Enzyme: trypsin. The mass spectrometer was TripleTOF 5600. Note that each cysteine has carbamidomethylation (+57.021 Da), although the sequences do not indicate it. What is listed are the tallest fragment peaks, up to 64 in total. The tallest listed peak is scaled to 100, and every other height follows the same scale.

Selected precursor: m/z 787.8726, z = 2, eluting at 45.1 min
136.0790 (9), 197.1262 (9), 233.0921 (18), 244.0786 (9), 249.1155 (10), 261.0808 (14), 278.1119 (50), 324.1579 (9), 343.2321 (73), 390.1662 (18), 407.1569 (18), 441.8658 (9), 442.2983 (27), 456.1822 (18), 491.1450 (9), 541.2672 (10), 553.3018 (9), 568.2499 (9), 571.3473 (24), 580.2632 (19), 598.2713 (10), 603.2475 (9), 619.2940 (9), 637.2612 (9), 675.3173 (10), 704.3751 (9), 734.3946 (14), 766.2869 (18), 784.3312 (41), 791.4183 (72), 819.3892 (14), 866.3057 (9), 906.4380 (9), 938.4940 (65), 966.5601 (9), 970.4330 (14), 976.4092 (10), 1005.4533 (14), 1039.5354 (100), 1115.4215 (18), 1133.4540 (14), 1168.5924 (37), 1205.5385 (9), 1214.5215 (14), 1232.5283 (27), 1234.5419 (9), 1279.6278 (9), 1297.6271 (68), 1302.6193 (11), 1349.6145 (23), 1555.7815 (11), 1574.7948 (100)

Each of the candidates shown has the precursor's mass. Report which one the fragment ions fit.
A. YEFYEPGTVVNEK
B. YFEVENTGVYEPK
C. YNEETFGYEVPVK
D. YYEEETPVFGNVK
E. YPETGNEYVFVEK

YNEETFGYEVPVK, candidate C.

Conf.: near certain
Ion assignments:
- 197.13: internal VP
- 278.11: b2+
- 343.23: y3+
- 407.16: b3+
- 442.30: y4+
- 571.35: y5+
- 734.39: y6+
- 791.42: y7+
- 938.49: y8+
- 1039.54: y9+
- 1115.42: b9-H2O+
- 1133.45: b9+
- 1168.59: y10+
- 1214.52: b10-H2O+
- 1232.53: b10+
- 1279.63: y11-H2O+
- 1297.63: y11+